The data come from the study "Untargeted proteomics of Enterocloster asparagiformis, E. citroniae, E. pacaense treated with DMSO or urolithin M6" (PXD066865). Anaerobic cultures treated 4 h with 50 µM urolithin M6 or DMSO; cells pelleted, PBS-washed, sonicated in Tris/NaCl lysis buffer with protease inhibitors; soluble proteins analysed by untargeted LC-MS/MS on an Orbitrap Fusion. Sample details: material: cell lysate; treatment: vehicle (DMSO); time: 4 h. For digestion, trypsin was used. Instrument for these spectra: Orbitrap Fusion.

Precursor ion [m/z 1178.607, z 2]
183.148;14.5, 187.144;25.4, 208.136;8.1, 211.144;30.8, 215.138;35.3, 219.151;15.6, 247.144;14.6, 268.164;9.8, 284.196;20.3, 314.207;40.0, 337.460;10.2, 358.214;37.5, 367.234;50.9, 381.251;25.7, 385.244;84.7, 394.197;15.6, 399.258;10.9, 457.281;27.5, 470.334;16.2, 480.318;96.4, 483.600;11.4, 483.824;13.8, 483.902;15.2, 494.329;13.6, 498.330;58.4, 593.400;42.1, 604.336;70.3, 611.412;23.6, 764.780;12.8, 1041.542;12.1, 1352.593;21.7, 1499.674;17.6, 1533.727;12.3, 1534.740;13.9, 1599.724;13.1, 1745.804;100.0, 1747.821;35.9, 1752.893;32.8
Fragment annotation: 394.197: y3 | 604.336: y5 | 1533.727: y13 | 1745.804: y15 | 215.138: b2 | 314.207: b3 | 385.244: b4 | 498.330: b5 | 611.412: b6 | 1752.893: b16 | 367.234: b4-H2O | 480.318: b5-H2O | 593.400: b6-H2O | 187.144: a2 | 470.334: a5 | 183.148: int LP-CO | 211.144: int LP | 219.151: int FV-CO | 247.144: int FV | 284.196: int IVA | 358.214: int PLF | 457.281: int PLFV | 1534.740: y13 M+1
Proposed sequence: TIVALLPDSGDRYYSTPLFVE
Confidence: 0.90
Monoisotopic mass: 2355.1998 Da; Matched intensity: 79%; Backbone bonds with an ion: 8 of 20; Precursor neutral mass: 2355.199 Da